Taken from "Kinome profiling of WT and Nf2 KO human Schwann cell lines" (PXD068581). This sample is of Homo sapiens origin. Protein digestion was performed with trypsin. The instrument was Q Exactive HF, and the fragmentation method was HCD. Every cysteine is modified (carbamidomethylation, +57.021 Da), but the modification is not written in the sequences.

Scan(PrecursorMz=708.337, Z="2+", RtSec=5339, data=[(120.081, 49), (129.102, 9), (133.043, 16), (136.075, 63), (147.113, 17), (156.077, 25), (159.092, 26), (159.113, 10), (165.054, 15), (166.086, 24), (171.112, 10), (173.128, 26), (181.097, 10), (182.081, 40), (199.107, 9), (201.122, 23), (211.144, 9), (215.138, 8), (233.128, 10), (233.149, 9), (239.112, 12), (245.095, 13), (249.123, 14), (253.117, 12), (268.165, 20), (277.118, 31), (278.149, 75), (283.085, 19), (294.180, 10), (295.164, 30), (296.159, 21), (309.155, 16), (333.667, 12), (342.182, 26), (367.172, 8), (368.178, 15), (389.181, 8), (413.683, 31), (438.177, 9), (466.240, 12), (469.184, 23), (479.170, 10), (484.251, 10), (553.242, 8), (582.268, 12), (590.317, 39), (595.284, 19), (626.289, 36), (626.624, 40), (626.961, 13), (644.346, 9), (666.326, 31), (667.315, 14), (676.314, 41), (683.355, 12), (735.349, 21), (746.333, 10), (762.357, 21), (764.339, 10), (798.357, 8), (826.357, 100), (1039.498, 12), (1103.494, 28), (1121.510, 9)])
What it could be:
#1 LPM(ox)PPNCPPTLY, tentative, 60%
#2 LPMPP(ox)NCPPTLY, doubtful, 10%
#3 LPMP(ox)PNCPPTLY, doubtful, 10%
Annotated peaks for the first candidate:
133.043,immonium C(cam)
136.075,immonium Y
182.081,y1
211.144,b2
278.149,int PPT-H2O
294.180,b3-CH4SO
295.164,y2
296.159,int PPT
309.155,int PPN
469.184,int PPNC
553.242,int PM(ox)PPN
590.317,y5
666.326,b6
762.357,b7-CH4SO
798.357,a7
826.357,b7
1103.494,b10-H2O
1121.510,b10